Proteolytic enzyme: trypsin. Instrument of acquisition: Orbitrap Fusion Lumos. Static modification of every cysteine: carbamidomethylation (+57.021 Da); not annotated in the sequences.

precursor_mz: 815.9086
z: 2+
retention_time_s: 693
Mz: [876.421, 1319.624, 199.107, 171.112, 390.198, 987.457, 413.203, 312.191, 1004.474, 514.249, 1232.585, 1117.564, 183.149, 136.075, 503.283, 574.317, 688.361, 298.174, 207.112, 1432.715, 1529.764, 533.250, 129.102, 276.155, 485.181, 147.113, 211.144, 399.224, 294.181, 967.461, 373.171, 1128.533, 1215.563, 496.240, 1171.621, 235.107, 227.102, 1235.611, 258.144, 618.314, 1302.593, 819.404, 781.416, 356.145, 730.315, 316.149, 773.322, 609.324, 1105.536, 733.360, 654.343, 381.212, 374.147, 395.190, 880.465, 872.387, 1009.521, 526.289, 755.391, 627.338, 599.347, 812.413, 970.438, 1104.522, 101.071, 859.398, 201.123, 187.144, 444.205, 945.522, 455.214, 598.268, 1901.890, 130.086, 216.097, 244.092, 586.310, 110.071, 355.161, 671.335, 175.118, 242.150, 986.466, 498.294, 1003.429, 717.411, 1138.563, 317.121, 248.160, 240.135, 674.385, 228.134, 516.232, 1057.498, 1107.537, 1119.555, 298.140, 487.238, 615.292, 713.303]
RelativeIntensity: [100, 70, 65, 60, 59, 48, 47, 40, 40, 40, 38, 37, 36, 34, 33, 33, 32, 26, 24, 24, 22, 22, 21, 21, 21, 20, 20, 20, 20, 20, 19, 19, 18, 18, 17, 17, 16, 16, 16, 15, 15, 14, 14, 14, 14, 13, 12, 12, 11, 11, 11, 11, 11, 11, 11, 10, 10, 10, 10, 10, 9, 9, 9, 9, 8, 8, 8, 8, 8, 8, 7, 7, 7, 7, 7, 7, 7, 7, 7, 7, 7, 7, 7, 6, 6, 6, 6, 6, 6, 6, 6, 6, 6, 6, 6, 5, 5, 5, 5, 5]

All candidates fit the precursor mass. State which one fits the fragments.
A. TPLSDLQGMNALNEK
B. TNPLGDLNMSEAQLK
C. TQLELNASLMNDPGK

A - TPLSDLQGMNALNEK.

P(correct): 0.99
Identified fragments:
101.071 → imm. Q
129.102 → y(1)-H2O+
130.086 → y(1)-NH3+
147.113 → y(1)+
171.112 → a(2)+
183.149 → int. PL-CO
199.107 → b(2)+
201.123 → int. LS
211.144 → int. PL
216.097 → int. NE-CO
228.134 → int. LN
242.150 → int. LQ
244.092 → int. NE
258.144 → y(2)-H2O+
276.155 → y(2)+
294.181 → b(3)-H2O+
298.140 → int. LSD-H2O
298.174 → int. PLS
312.191 → b(3)+
316.149 → int. LSD
373.171 → y(3)-NH3+
374.147 → int. GMNA
381.212 → b(4)-H2O+
390.198 → y(3)+
399.224 → b(4)+
413.203 → int. PLSD
444.205 → int. SDLQ
496.240 → b(5)-H2O+
503.283 → y(4)+
514.249 → b(5)+
526.289 → int. PLSDL
574.317 → y(5)+
609.324 → b(6)-H2O+
627.338 → b(6)+
654.343 → int. PLSDLQ
671.335 → y(6)-NH3+
688.361 → y(6)+
755.391 → b(7)+
812.413 → b(8)+
819.404 → y(7)+
859.398 → y(8)-NH3+
876.421 → y(8)+
986.466 → y(9)-H2O+
987.457 → y(9)-NH3+
1004.474 → y(9)+
1057.498 → b(10)+
1117.564 → y(10)+
1128.533 → b(11)+
1215.563 → y(11)-NH3+
1232.585 → y(11)+
1302.593 → y(12)-NH3+
1319.624 → y(12)+
1432.715 → y(13)+
1529.764 → y(14)+